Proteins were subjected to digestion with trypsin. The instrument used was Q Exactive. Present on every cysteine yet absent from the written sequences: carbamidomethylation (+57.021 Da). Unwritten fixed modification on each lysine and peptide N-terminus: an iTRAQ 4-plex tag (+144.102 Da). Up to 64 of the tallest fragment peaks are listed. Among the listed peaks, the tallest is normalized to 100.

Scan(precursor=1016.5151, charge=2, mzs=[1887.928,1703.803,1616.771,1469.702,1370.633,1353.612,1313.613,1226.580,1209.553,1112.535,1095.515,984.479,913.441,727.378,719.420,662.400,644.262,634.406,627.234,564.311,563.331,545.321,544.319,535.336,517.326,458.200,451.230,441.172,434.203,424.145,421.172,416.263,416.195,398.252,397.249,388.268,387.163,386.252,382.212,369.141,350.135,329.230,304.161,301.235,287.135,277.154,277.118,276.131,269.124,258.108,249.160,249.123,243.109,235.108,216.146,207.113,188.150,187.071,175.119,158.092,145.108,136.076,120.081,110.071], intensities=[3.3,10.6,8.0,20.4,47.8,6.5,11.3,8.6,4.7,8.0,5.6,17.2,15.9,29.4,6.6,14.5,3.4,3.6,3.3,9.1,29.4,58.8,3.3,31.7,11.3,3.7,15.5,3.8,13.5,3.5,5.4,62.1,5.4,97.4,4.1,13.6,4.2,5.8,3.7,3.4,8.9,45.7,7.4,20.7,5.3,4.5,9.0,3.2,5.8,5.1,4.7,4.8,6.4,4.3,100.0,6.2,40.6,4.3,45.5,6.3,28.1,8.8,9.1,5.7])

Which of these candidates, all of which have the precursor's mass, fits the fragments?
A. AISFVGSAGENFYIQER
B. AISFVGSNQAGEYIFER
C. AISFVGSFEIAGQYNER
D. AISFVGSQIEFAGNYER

B
Matched b and y ions per candidate: 14 for A, 20 for B, 14 for C and 14 for D.

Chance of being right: 99%
Fragment ions: y1 at 175.119, y2 at 304.161, y3 at 451.230, y4 at 564.311, y5 at 727.378, y7 at 913.441, y8 at 984.479, y9 at 1112.535, y10 at 1226.580, y11 at 1313.613, y12 at 1370.633, y13 at 1469.702, y14 at 1616.771, y15 at 1703.803, b1 at 216.146, b2 at 329.230, b3 at 416.263, b4 at 563.331, b5 at 662.400, b6 at 719.420, y1-NH3 at 158.092, y2-NH3 at 287.135, y3-NH3 at 434.203, y9-NH3 at 1095.515, y10-NH3 at 1209.553, y12-NH3 at 1353.612, b3-H2O at 398.252, b4-H2O at 545.321, a1 at 188.150, a2 at 301.235, a3 at 388.268, a4 at 535.336, a5 at 634.406, int. GE at 187.071, int. SF-CO at 207.113, int. SF at 235.108, int. NQ at 243.109, int. FE-CO at 249.123, int. YI-CO at 249.160, int. AGE at 258.108, int. FE at 277.118, int. YI at 277.154, int. GEY at 350.135, int. GSNQ at 387.163, int. AGEY at 421.172, imm(F) at 120.081, imm(Y) at 136.076, cleaved tag at 145.108